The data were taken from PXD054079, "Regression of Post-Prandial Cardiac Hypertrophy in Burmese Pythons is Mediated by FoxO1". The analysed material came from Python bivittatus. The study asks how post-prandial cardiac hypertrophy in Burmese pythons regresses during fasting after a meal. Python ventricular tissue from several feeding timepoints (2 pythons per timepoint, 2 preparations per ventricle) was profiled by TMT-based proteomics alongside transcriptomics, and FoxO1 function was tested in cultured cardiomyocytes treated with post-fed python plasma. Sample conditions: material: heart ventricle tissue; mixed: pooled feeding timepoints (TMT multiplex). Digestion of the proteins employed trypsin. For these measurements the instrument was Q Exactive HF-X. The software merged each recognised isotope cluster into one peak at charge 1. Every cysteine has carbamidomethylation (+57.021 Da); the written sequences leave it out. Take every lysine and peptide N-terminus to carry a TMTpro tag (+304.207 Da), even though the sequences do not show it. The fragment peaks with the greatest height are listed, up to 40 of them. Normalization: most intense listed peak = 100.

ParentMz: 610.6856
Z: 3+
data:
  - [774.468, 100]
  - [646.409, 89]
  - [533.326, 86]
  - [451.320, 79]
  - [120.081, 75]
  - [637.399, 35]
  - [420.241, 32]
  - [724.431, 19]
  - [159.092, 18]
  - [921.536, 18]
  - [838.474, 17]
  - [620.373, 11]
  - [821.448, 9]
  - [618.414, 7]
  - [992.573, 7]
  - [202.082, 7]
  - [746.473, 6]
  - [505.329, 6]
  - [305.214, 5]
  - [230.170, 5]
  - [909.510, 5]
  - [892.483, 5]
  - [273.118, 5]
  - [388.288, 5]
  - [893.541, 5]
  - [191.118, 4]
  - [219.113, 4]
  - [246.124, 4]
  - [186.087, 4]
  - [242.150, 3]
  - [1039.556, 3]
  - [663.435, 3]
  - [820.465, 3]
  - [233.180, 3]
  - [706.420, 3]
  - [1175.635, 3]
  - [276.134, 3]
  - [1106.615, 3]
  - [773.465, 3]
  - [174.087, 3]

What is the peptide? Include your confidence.
* DIIQFANSWK, 0.99

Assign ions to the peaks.
Imm-F: 120.08
Imm-W: 159.09
NS-CO internal: 174.09
AN internal: 186.09
FA-CO internal: 191.12
NS internal: 202.08
FA internal: 219.11
IQ internal: 242.15
ANS internal: 273.12
QF internal: 276.13
whole tag: 305.21
b1: 420.24
y1: 451.32
a2: 505.33
b2: 533.33
a3: 618.41
y2-NH3: 620.37
y2: 637.40
b3: 646.41
y3-H2O: 706.42
y3: 724.43
a4: 746.47
b4: 774.47
y4-H2O: 820.47
y4-NH3: 821.45
y4: 838.47
y5-NH3: 892.48
a5: 893.54
y5: 909.51
b5: 921.54
b6: 992.57
y6-NH3: 1039.56
b7: 1106.62
b8-H2O: 1175.64

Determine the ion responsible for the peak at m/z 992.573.
The m/z 992.573 peak is b6, meaning the first 6 residues (DIIQFA), charge 1+.

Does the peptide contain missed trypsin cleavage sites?
Missed cleavages: none.